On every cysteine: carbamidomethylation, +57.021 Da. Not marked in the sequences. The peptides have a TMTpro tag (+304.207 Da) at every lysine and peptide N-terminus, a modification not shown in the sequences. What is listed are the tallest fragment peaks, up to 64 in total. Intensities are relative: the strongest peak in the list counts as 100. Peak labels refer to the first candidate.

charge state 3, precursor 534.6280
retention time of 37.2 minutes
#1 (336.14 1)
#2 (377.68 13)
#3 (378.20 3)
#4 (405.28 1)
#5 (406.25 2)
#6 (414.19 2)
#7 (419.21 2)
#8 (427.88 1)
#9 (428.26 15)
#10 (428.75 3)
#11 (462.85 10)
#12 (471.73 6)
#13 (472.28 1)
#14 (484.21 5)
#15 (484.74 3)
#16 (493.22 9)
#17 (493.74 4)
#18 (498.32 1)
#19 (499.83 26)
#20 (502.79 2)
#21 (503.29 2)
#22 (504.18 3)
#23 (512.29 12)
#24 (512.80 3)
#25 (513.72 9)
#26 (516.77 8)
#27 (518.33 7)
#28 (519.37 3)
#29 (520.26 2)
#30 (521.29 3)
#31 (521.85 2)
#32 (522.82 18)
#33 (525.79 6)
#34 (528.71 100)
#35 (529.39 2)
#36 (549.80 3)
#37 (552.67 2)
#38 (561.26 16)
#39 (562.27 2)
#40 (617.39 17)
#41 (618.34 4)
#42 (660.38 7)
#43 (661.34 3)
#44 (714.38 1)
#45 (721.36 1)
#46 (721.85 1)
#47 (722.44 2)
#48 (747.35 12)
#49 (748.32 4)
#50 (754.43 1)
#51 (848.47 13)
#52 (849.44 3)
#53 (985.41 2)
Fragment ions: 504.18: y5, 561.26: y6, 660.38: y7, 747.35: y8, 848.47: y9, 985.41: y10, 493.22: y10++, 419.21: b1, 518.33: b2, 617.39: b3, 377.68: b4++, 428.26: b5++, 471.73: b6++, 521.29: b7++, 549.80: b8++, 484.21: y10-H2O++, 462.85: b6-H2O++, 512.29: b7-H2O++, 528.71: parent-H2O+++, 562.27: y6 isotope, 618.34: b3 isotope, 661.34: y7 isotope, 748.32: y8 isotope, 849.44: y9 isotope
Best candidate: NVVHTSVGGNSAR
Conf.: 0.99
Modified residues: only the fixed ones | Molecular formula: C60[13C]7H113N21[15N]2O22 | Calculated mass: 1600.8606 Da | Matched intensity: 70% | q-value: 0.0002 | Taxon: Streptomyces formicae

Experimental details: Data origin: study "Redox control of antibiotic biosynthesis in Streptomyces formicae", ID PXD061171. The sample under study is from Streptomyces formicae. Recorded for this sample: material: whole-cell biomass; medium: SFM agar; time: 5 days growth. Proteolysis: trypsin. The peptide ions were fragmented by CID; the mass spectrometer was Orbitrap Eclipse. Low-resolution MS/MS; allow 0.5 m/z on fragment masses.